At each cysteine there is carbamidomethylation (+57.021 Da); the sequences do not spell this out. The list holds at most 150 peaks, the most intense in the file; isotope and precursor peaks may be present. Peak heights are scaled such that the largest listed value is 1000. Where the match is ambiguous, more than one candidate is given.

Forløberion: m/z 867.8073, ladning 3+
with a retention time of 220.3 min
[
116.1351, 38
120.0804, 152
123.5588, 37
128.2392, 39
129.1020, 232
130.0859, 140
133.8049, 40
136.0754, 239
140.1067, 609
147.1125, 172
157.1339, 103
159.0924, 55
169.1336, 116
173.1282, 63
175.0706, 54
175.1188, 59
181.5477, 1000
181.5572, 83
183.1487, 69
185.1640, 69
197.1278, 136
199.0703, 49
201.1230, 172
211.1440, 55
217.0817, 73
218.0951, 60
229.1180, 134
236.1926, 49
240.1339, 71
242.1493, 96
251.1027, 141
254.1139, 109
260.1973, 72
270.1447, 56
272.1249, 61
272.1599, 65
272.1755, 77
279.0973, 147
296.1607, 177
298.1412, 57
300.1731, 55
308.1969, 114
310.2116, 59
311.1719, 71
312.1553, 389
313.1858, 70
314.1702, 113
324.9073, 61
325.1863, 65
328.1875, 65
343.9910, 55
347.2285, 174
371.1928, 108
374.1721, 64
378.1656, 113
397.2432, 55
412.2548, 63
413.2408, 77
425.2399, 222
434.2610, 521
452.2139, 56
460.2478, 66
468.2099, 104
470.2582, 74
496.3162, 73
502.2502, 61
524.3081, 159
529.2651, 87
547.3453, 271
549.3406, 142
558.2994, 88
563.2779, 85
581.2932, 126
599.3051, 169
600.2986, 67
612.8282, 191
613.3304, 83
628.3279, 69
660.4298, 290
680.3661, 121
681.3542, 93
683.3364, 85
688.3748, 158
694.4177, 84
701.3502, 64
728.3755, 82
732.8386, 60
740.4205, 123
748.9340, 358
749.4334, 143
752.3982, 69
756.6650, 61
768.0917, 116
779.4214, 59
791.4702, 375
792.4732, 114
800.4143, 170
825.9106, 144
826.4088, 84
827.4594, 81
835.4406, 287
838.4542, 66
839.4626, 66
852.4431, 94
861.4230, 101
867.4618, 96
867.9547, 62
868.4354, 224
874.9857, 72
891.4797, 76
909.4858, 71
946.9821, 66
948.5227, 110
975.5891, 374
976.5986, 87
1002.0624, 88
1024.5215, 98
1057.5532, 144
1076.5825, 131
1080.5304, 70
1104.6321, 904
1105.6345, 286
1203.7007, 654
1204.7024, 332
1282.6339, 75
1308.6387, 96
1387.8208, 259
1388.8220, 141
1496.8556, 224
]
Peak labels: 147.11 y1, 260.20 y2, 347.23 y3, 434.26 y4, 547.35 y5, 660.43 y6, 791.47 y7, 975.59 y8, 1104.63 y9, 1203.70 y10, 1387.82 y11, 694.42 y11 2+, 1002.06 y17 2+, 175.07 b2, 272.12 b3, 371.19 b4, 599.31 b6, 129.10 y1-H2O, 130.09 y1-NH3, 254.11 b3-H2O, 468.21 b5-H2O, 581.29 b6-H2O, 680.37 b7-H2O, 852.44 b9-H2O, 272.16 int(VTA), 312.16 int(PVD), 328.19 int(VDL), 412.25 int(QK[Propionyl]V), 413.24 int(K[Propionyl]VE), 425.24 int(PVDL), 524.31 int(PVDLV), 529.27 int(TDQK[Propionyl]), 558.30 int(EK[Propionyl]ML), 792.47 y7 iso1, 976.60 y8 iso1, 1105.63 y9 iso1, 1204.70 y10 iso1, 1388.82 y11 iso1
First choice: SSPVDLVTATDQK[Propionyl]VEK[Propionyl]MLISSIK, probability 0.90
Mods: propionylation on K13 and propionylation on K16; Formula: C114H197N27O39S; Calculated monoisotopic mass: 2600.3983 Da; Explained intensity: 43%; Bond coverage: 15 of 22; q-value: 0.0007; Measured neutral mass: 2600.400 Da; Residues whose order the peaks leave open: D5-L6, V7-Q12

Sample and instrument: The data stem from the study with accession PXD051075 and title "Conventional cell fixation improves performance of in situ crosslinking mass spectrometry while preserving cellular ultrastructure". Species in the dataset: Escherichia coli and Homo sapiens. Protein digestion was performed with trypsin. Data were collected with HCD fragmentation on Orbitrap Eclipse.